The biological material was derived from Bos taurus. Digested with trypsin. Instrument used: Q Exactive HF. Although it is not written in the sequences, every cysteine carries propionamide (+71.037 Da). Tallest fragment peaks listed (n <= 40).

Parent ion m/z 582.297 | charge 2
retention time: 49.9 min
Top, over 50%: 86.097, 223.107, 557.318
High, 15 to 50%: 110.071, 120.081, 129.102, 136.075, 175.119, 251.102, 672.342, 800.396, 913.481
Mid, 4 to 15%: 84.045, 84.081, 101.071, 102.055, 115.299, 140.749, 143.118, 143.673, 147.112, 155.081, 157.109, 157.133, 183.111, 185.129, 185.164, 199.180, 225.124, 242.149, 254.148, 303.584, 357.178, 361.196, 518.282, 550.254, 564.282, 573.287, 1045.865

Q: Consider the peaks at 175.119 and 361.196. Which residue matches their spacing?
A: The interval measures 186.077 and matches tryptophan (W), residue mass 186.079.

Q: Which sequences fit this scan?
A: {"SYLQDPVWR": "firm"}

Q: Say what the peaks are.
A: 84.045 -> Q-NH3 immonium; 86.097 -> L/I immonium; 101.071 -> Q immonium; 136.075 -> Y immonium; 157.109 -> y1-H2O; 175.119 -> y1; 223.107 -> a2; 242.149 -> internal LQ; 251.102 -> b2; 361.196 -> y2; 557.318 -> y4; 573.287 -> prec-H2O++; 672.342 -> y5; 800.396 -> y6; 913.481 -> y7

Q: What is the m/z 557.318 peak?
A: m/z: 557.318 | Ion: y4 | Description: the last 4 residues (PVWR), charge 1+

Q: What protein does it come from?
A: Cytoplasmic FMR1-interacting protein (CYFIP2, A0AAA9S3J4), residues 1164 to 1172.